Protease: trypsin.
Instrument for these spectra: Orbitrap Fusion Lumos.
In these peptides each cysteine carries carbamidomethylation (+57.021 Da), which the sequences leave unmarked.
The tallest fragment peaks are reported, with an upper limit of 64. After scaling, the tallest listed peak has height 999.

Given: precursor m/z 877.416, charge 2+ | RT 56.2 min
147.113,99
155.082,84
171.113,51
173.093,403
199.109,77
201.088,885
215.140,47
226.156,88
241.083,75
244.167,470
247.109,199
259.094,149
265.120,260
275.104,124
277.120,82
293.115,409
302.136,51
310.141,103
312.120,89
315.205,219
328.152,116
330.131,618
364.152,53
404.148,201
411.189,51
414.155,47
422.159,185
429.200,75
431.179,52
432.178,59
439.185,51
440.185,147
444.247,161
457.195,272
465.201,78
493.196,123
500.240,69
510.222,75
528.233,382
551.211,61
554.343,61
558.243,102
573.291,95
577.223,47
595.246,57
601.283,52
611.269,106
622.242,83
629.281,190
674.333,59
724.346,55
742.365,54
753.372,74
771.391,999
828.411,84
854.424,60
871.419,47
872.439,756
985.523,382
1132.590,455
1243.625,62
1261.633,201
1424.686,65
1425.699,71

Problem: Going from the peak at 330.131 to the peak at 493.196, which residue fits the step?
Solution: Observed difference: 163.065. Matching residue: tyrosine (Y). Residue mass: 163.063.

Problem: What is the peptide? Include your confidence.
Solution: AEEYEFLTPTEEAPK 99%

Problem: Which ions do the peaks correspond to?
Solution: y(7)+ = 771.391, b(2)+ = 201.088, y(8)+ = 872.439, b(3)+ = 330.131, y(2)+ = 244.167, y(10)+ = 1132.590, internal EY = 293.115, a(2)+ = 173.093, internal PTEEA = 528.233, y(9)+ = 985.523, internal PTEE = 457.195, internal EY-CO = 265.120, y(3)+ = 315.205, y(11)+ = 1261.633, internal EEY-H2O = 404.148, internal EEY = 422.159, y(4)+ = 444.247, internal EE = 259.094, internal YEF = 440.185, internal EY-H2O = 275.104, b(4)+ = 493.196, internal PTE = 328.152, internal PTE-H2O = 310.141, y(1)+ = 147.113, y(5)+ = 573.291, b(3)-H2O+ = 312.120, y(2)-H2O+ = 226.156, b(5)+ = 622.242, internal EF = 277.120, a(4)+ = 465.201, internal TP = 199.109, internal EE-H2O = 241.083, internal TPTE = 429.200, y(11)-H2O+ = 1243.625, y(8)-H2O+ = 854.424, y(6)+ = 674.333, internal TEEA = 431.179, internal TP-CO = 171.113, a(3)+ = 302.136, internal LT = 215.140

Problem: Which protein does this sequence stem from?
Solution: Rho GDP-dissociation inhibitor 1 (ARHGDIA, A0A6J2B1K0), residues 153 to 167.

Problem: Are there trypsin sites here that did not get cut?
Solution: Count: 0.

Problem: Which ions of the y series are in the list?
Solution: y1, y2, y3, y4, y5, y6, y7, y8, y9, y10 and y11.

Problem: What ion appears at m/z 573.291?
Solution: The peak at m/z 573.291 is assigned to y(5)+, which represents the last 5 residues (EEAPK), charge 1+.